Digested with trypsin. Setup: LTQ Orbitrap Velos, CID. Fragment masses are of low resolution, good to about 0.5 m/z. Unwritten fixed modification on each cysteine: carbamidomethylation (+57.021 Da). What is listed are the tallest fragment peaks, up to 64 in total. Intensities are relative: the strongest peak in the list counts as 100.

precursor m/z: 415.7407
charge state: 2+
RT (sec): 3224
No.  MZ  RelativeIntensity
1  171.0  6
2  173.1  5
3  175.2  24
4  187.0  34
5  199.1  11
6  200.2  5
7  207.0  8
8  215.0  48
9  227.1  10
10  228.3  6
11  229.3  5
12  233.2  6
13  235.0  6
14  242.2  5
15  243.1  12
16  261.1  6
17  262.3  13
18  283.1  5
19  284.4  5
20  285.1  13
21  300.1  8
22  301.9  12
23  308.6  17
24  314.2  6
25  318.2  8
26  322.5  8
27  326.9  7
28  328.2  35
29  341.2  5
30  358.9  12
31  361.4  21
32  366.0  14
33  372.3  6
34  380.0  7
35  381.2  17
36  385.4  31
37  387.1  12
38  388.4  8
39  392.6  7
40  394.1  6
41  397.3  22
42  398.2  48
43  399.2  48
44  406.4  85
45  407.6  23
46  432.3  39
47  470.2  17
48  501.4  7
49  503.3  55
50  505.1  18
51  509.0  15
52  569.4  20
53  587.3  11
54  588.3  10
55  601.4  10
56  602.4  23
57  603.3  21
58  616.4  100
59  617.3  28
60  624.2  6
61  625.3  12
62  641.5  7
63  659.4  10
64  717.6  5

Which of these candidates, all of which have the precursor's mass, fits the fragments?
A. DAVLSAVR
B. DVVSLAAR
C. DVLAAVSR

C, DVLAAVSR. Matched b and y ions stand at 5 for A, 5 for B and 12 for C.

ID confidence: confident, 99%
Identified fragments: {"y6": 616.4, "parent-H2O 2+": 406.4, "y5": 503.3, "b2": 215.0, "y4": 432.3, "b3": 328.2, "a2": 187.0, "y6 13C": 617.3, "y1": 175.2, "b6": 569.4, "b4-H2O": 381.2, "b5": 470.2, "y2": 262.3, "a3": 300.1}